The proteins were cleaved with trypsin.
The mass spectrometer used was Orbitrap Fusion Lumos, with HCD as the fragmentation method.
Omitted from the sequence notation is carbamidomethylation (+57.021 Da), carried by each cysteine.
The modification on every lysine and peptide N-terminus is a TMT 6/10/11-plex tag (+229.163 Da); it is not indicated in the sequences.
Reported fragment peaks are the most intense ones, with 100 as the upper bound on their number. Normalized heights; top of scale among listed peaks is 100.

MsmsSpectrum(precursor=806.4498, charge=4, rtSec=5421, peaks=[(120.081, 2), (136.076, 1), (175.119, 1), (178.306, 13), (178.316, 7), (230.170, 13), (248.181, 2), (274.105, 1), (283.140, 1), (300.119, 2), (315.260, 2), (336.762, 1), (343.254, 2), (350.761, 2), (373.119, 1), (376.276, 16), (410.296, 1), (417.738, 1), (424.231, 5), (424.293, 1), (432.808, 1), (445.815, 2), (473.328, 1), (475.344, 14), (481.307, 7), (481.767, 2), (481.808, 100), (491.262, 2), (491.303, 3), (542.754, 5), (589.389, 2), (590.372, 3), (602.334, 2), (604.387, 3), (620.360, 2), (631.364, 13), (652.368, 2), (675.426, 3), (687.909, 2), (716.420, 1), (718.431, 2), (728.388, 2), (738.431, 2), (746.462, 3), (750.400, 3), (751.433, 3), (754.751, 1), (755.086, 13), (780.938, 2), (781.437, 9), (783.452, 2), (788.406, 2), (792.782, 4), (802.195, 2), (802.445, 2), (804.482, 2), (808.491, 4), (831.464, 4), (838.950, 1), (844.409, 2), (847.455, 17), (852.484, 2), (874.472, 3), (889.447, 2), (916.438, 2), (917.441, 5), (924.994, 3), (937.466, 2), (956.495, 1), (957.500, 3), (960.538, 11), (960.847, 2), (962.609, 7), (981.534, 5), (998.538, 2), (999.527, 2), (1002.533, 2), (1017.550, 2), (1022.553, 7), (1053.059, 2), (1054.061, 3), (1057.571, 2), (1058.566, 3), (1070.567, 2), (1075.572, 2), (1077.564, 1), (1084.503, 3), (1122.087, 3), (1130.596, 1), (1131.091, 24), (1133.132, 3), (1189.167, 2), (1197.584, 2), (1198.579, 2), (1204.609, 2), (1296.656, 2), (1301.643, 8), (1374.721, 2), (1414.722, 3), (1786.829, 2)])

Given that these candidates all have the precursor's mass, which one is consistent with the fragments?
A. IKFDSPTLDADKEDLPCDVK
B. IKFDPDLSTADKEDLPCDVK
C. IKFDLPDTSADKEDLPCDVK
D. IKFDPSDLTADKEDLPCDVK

Pick D, IKFDPSDLTADKEDLPCDVK. In terms of matched b and y ions, the counts are 24 for A, 26 for B, 24 for C and 28 for D.

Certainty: 99%
Peak labels: 120.08 -> F immonium, 230.17 -> intact tag, 300.12 -> internal DPS, 315.26 -> a1, 343.25 -> b1, 350.76 -> b2(2+), 373.12 -> internal PCD, 376.28 -> y1, 424.23 -> y5(2+), 424.29 -> b3(2+), 475.34 -> y2, 481.81 -> b4(2+), 590.37 -> y3, 602.33 -> internal DKE, 620.36 -> internal KFD, 631.36 -> b7(2+), 687.91 -> b8(2+), 738.43 -> b9(2+), 750.40 -> y4, 755.09 -> b14(3+), 781.44 -> y9(2+), 792.78 -> b15(3+), 802.20 -> precursor-17(4+), 802.45 -> precursor-17(4+)+i, 831.46 -> b11(2+), 838.95 -> y10(2+), 847.46 -> y5, 874.47 -> y11(2+), 924.99 -> y12(2+), 960.54 -> y6, 960.85 -> y19(3+), 962.61 -> b4, 981.53 -> y13(2+), 1075.57 -> y7, 1122.09 -> y16-18(2+), 1131.09 -> y16(2+), 1204.61 -> y8, 1374.72 -> b18(2+)
Probably co-isolated: LMEYGNM[Oxidation]LVM[Oxidation]EQENVK/3 at m/z 806.74, with 589.39 -> y3, 718.43 -> y4, 937.47 -> b6, 1084.50 -> b7, 1197.58 -> b8, 1296.66 -> b9